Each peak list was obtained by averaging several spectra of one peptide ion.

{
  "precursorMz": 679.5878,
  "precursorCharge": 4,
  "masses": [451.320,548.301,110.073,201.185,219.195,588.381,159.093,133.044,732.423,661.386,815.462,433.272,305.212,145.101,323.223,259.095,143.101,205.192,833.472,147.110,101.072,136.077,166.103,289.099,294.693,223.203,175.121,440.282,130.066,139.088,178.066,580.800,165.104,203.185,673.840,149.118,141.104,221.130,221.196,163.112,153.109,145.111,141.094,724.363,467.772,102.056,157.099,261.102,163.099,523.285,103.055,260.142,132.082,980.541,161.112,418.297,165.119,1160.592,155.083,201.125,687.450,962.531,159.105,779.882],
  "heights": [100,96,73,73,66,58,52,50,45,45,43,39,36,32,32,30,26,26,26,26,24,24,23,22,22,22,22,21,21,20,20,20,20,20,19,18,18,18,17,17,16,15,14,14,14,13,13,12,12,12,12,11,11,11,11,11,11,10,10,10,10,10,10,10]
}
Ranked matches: {"(itraq8)-QN(deam)LATFC(cam)QTWDDENVHK(itraq8)": "very high"}
Formula: C104[13C]14H179N31[15N]2O38S | Calculated mass: 2714.3220 Da | Cleavages seen: 13 of 16 | Order taken from the database: C7-Q8, D12-N14
Interpreted peaks:
- y1+, 451.32
- y2+, 588.38
- y2++, 294.69
- y3+, 687.45
- y6++, 523.29
- y7+, 1160.59
- y7++, 580.80
- y8++, 673.84
- y9++, 724.36
- b1+, 433.27
- b2+, 548.30
- b3+, 661.39
- b4+, 732.42
- b5+, 833.47
- b6+, 980.54
- y10-NH3++, 779.88
- b5-H2O+, 815.46
- b6-H2O+, 962.53
- internal-C(cam)Q-CO, 261.10
- internal-C(cam)Q, 289.10
- Q immonium, 101.07
- E immonium, 102.06
- H immonium, 110.07
- C(cam) immonium, 133.04
- W immonium, 159.09
- whole tag, 305.21

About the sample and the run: Sample origin: Escherichia coli. Note that fragmentation was by HCD.